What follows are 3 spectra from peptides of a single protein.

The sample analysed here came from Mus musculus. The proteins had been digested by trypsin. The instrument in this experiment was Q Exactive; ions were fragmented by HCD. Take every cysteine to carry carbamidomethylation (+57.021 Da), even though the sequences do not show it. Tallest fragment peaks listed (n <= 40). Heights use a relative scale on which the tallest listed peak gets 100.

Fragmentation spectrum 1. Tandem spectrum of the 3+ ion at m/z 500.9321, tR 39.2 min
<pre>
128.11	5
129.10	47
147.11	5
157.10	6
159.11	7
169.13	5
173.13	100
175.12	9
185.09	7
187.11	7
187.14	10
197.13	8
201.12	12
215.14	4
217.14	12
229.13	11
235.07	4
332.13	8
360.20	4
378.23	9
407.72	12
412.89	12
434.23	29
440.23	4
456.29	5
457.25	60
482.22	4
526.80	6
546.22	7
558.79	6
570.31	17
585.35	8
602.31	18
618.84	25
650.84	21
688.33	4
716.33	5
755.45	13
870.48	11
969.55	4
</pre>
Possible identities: {"SIPSM[+15.9949]VDGLKPGQR": "99%"}
Matched peaks: int PS-CO (157.10), a2 (173.13), y1 (175.12), int PS (185.09), b2 (201.12), y4 2+ (229.13), int SM[+15.9949] (235.07), int PSM[+15.9949] (332.13), y3 (360.20), y7 2+ (378.23), y12 3+ (434.23), y4-NH3 (440.23), y4 (457.25), y10-CH4SO 2+ (526.80), int PSM[+15.9949]VD (546.22), y10 2+ (558.79), y11-CH4SO 2+ (570.31), y5 (585.35), y11 2+ (602.31), y12-CH4SO 2+ (618.84), y12 2+ (650.84), y7 (755.45), y8 (870.48), y9 (969.55)

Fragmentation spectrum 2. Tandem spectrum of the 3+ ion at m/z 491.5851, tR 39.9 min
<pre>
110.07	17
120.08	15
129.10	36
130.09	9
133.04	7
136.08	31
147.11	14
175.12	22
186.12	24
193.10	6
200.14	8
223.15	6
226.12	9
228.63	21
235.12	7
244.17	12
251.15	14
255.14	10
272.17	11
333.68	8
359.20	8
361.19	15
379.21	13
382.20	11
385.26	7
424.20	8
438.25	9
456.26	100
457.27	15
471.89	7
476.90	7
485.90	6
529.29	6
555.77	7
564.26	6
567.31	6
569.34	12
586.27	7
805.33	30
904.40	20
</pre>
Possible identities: {"KAQMCADVLPSPR": "99%"}
Matched peaks: imm. C(cam) (133.04), y1 (175.12), b2 (200.14), y4 2+ (228.63), y2-NH3 (255.14), y2 (272.17), y3 (359.20), y4-H2O (438.25), y4 (456.26), y5 (569.34), b7 (805.33), b8 (904.40)

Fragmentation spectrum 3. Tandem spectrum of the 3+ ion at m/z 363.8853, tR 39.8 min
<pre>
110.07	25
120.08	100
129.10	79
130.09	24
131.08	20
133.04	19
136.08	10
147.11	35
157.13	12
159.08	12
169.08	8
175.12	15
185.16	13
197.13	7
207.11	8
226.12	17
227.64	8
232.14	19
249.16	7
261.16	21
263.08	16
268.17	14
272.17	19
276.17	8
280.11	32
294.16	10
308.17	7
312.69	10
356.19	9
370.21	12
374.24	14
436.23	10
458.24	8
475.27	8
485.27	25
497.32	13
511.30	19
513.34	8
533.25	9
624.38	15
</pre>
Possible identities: {"FKAQIQLNK": "99%"}
Matched peaks: imm. F (120.08), y1-H2O (129.10), y1-NH3 (130.09), y2 2+ (131.08), y1 (147.11), y2 (261.16), b2 (276.17), int QLN (356.19), int QIQ (370.21), y3 (374.24), b4-NH3 (458.24), b4 (475.27), y4-NH3 (485.27)

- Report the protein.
  DNA topoisomerase 2-alpha (Top2a, Q01320).